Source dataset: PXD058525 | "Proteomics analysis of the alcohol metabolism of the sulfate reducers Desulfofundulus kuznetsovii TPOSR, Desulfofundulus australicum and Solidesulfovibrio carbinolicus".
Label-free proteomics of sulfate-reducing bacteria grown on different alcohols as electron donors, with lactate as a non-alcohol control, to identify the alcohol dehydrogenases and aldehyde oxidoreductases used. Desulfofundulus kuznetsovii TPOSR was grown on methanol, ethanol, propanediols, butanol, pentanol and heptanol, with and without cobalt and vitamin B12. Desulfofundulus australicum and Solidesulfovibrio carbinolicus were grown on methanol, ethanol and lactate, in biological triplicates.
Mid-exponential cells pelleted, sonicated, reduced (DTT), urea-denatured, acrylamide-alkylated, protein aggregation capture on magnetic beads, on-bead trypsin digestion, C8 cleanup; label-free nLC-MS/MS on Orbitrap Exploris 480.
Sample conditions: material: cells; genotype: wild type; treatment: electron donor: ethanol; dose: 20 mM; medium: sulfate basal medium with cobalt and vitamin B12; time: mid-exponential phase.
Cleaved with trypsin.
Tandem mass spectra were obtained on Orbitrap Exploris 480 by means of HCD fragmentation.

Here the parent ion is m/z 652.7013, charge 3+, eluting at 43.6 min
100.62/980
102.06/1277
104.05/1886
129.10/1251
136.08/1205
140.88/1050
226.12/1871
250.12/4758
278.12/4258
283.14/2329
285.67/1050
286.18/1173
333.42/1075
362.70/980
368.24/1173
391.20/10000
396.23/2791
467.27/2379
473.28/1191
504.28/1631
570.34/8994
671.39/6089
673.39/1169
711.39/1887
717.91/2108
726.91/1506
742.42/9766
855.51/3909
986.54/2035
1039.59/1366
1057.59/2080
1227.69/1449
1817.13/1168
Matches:
#1 NYLIPQGLAMLATPANLR [confident]
Mods: none
Precursor error: +8.1 ppm
Explained intensity: 82%
Bond coverage: 11 of 17
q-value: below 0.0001
Protein match: Large ribosomal subunit protein bL9 (rplI, A0A4P6HLC9)
Location: 28-45
Peak annotations: y4 473.28 | y5 570.34 | y5(2+) 285.67 | y6 671.39 | y7 742.42 | y8 855.51 | y9 986.54 | y10 1057.59 | y12 1227.69 | y14(2+) 726.91 | b2 278.12 | b3 391.20 | b4 504.28 | y7-H2O(2+) 362.70 | y14-H2O(2+) 717.91 | b6-H2O 711.39 | a2 250.12 | internal-PQ 226.12 | internal-PQG 283.14 | internal-LAT 286.18 | imm M 104.05 | imm Y 136.08